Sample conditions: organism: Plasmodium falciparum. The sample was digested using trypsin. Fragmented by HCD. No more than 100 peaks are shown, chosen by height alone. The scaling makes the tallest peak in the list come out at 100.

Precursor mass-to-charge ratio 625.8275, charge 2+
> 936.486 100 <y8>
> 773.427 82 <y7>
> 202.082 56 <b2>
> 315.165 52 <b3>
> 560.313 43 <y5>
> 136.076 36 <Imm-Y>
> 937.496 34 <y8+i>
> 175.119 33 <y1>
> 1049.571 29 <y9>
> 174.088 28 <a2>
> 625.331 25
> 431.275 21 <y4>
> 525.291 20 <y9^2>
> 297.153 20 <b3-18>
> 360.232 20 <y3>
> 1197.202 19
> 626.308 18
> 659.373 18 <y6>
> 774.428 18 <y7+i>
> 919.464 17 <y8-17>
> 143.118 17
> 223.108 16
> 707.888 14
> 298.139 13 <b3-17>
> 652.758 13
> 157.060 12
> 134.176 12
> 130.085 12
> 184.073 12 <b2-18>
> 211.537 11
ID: NSLYNVEAGKR (firm, 99%)
Bond coverage: 8 of 10; Observed mass: 1249.640 Da